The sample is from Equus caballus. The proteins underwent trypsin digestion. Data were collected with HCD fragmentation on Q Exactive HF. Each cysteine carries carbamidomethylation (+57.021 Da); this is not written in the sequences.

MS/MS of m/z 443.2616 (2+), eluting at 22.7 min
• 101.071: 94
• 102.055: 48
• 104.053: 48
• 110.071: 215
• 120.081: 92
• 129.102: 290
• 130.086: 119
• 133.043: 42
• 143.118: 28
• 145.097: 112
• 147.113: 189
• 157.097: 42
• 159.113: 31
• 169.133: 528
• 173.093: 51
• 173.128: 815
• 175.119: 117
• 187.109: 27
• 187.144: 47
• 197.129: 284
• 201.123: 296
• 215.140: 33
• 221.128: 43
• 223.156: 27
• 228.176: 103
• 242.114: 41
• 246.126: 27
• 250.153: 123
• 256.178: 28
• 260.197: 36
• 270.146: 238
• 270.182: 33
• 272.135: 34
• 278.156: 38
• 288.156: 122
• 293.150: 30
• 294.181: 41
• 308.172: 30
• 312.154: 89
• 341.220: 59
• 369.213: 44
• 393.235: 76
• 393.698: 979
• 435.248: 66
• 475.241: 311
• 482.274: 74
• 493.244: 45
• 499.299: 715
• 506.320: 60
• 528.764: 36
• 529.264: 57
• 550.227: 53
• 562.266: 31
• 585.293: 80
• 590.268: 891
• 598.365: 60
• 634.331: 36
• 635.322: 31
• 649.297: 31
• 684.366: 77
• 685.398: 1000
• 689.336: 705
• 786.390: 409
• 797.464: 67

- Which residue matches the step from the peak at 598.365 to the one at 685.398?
  The gap amounts to 87.033; the matching residue is serine (S) at residue mass 87.032.

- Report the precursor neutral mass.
  That works out to 884.509 Da: (m/z − 1.00728) × 2.

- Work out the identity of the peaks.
  175.12 = y_1, 499.30 = y_5, 250.15 = y_5++, 598.37 = y_6, 685.40 = y_7, 201.12 = b_2, 288.16 = b_3, 272.14 = y_3-NH3, 482.27 = y_5-NH3, 270.15 = b_3-H2O, 369.21 = b_4-H2O, 173.13 = a_2

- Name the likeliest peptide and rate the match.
  TVSVPLGGR, probability 0.98

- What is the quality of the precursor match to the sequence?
  +0.8 ppm, based on a calculated m/z of 443.2613.

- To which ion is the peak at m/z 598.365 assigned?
  That peak, m/z 598.365, is y_6: the last 6 residues (VPLGGR), charge 1+.

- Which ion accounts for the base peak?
  The identity of the m/z 685.398 peak is y_7: the last 7 residues (SVPLGGR), charge 1+.

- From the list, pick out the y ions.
  y1, y5, y6 and y7.